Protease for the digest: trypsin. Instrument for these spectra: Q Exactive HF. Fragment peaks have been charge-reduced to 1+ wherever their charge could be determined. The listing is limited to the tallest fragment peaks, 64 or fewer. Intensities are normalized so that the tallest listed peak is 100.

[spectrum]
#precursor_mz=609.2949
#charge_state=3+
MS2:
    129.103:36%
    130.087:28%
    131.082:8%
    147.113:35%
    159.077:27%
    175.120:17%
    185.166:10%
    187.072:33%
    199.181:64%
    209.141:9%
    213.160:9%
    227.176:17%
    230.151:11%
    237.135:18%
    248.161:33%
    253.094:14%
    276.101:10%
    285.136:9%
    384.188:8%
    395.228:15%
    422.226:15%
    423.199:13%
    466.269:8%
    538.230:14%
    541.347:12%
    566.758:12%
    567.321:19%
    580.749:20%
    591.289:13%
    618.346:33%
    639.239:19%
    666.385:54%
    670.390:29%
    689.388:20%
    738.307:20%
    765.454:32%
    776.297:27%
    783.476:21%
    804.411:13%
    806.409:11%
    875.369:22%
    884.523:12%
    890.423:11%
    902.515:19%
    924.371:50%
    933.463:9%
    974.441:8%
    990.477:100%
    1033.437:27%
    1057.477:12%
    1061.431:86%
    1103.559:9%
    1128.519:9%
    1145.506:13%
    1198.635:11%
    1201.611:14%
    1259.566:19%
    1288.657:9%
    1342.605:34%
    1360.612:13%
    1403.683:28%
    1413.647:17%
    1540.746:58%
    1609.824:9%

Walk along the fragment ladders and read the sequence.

The precursor has m/z 609.2949 and charge 3+, which gives a neutral mass of 1824.863 Da.

In the y series, reading runs from the C-terminus and begins at water plus a proton (19.018):
y1 147.113: +128.095 = K
y2 248.161: +101.048 = T
y3 395.228: +147.067 = F
y4 466.269: +71.041 = A
y5 567.321: +101.052 = T
y6 666.385: +99.064 = V
y7 765.454: +99.069 = V
y8 902.515: +137.061 = H
y ion 1288.657: +386.142 = a gap (residues unknown)
y ion 1403.683: +115.026 = D
y ion 1540.746: +137.063 = H
From: last y ion; to: whole peptide (MH+); difference: 285.12 = a mass that would fit E + R

b series, reading in from the N-terminus, initial value a proton (1.007):
b ion 187.072: +186.065 = a mass that would fit W, or A + D, or E + G
b ion 423.199: +236.127 = a mass that would fit H + V
b ion 538.230: +115.031 = D
b ion 738.307: +200.077 = a mass that would fit A + E
b ion 924.371: +186.064 = a mass that would fit W, or A + D, or E + G
b ion 1061.431: +137.060 = H
b ion 1259.566: +198.135 = tentatively V + V
b ion 1360.612: +101.046 = T

Given the precursor mass, the b ion at 187.072 and the y ion at 1540.746 break bonds that are 99.06 apart: V

Sequence with mass gaps: [186.065 Da]VHD[200.077 Da][186.064 Da]HVVTAFTK.

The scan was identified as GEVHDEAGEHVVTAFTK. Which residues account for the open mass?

The gap of 186.065 is GE, calculated 186.064.
The gap of 200.077 is EA, calculated 200.080.
The gap of 186.064 is GE, calculated 186.064.
Calculated mass 1824.864 Da; observed 1824.863 Da.

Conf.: secure, 99%
Interpreted peaks: 1061.431 -> b10, 1540.746 -> y14, 666.385 -> y6, 924.371 -> b9, 129.103 -> y1-H2O, 147.113 -> y1, 1342.605 -> b13-H2O, 248.161 -> y2, 187.072 -> b2, 765.454 -> y7, 130.087 -> y1-NH3, 1403.683 -> y13, 159.077 -> a2, 1033.437 -> a10, 580.749 -> b11^2+, 738.307 -> b7, 1259.566 -> b12, 567.321 -> y5, 902.515 -> y8, 237.135 -> internal VH, 1413.647 -> b14-H2O, 395.228 -> y3, 538.230 -> b5, 253.094 -> internal HD, 1360.612 -> b13, 423.199 -> b4, 230.151 -> y2-H2O, 209.141 -> internal VH-CO, 1288.657 -> y12, 466.269 -> y4